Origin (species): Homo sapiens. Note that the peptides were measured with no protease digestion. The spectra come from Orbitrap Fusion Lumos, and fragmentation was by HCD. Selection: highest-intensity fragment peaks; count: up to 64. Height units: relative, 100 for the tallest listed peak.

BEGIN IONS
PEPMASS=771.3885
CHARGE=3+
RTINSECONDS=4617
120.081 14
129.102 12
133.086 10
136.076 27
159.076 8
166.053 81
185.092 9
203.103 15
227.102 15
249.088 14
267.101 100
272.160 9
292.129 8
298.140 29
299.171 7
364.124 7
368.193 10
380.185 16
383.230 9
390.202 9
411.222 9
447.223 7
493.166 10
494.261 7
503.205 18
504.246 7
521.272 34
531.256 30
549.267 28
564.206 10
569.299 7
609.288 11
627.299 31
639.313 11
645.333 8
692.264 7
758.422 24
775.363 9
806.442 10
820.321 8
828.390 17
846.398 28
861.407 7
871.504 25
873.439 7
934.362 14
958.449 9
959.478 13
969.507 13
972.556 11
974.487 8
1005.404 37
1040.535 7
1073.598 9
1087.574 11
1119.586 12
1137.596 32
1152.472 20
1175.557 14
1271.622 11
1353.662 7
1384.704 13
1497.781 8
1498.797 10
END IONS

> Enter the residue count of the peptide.
Number of residues: 22.

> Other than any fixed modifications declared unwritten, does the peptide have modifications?
Yes. Modification list: oxidation on M22.

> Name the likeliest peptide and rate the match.
TGLGGYPEAITDPAYKGQILTM(ox), probability 0.99

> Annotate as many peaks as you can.
y1+ 166.053, y2+ 267.101, y3+ 380.185, y7+ 806.442, y8+ 969.507, y9+ 1040.535, y10+ 1137.596, y10++ 569.299, y12+ 1353.662, b2+ 159.076, b3+ 272.160, b6+ 549.267, b8+ 775.363, b9+ 846.398, b10+ 959.478, b12+ 1175.557, y2-CH4SO+ 203.103, y2-H2O+ 249.088, y10-CH4SO+ 1073.598, y10-H2O+ 1119.586, y16-H2O++ 873.439, b5-H2O+ 368.193, b6-H2O+ 531.256, b9-H2O+ 828.390, a6+ 521.272, int. PE 227.102, int. PEA 298.140, int. GQI 299.171, int. PEAI 411.222, int. PEAITD 627.299, int. PAYKGQ 645.333, Y immonium 136.076

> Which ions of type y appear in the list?
y1, y2, y3, y7, y8, y9, y10 and y12.

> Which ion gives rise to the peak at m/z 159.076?
The peak at m/z 159.076 comes from b2+, that is, the first 2 residues (TG), charge 1+.

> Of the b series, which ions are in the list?
b2, b3, b6, b8, b9, b10 and b12.

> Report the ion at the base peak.
The peak at m/z 267.101 is the ion y2+, which here means the last 2 residues (TM), charge 1+.